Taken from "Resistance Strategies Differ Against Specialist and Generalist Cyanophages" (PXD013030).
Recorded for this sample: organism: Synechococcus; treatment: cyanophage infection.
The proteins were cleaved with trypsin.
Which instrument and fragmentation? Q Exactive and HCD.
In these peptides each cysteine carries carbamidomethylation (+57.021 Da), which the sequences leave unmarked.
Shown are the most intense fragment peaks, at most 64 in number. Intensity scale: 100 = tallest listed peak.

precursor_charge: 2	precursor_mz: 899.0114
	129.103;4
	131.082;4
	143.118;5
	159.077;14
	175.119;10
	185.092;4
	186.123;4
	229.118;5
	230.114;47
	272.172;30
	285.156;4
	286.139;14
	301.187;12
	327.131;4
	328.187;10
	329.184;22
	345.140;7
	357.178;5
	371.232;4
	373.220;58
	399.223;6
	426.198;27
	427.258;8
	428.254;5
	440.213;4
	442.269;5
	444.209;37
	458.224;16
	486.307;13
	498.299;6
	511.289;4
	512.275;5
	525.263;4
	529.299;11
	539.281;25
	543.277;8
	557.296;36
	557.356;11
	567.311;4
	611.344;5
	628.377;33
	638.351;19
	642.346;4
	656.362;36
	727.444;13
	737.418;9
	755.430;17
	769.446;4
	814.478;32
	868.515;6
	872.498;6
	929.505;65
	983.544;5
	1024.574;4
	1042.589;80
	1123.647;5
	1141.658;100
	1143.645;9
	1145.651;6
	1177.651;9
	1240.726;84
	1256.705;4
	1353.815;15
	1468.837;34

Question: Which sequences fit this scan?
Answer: SAAVDIVVIDSVAALTPR
Posterior probability: 99%
Could also be: nothing close

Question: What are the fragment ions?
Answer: [(131.082, "a2"), (159.077, "b2"), (175.119, "y1"), (229.118, "internal DI"), (230.114, "b3"), (272.172, "y2"), (286.139, "internal AVD"), (301.187, "a4"), (328.187, "internal VDI"), (329.184, "b4"), (357.178, "internal AAVD"), (373.220, "y3"), (399.223, "internal AVDI"), (426.198, "b5-H2O"), (427.258, "internal VDIV"), (444.209, "b5"), (486.307, "y4"), (529.299, "a6"), (539.281, "b6-H2O"), (557.296, "b6"), (628.377, "y6"), (638.351, "b7-H2O"), (656.362, "b7"), (727.444, "y7"), (737.418, "b8-H2O"), (755.430, "b8"), (814.478, "y8"), (868.515, "b9"), (929.505, "y9"), (983.544, "b10"), (1024.574, "y10-H2O"), (1042.589, "y10"), (1123.647, "y11-H2O"), (1141.658, "y11"), (1240.726, "y12"), (1353.815, "y13"), (1468.837, "y14")]

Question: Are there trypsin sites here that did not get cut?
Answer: No missed sites.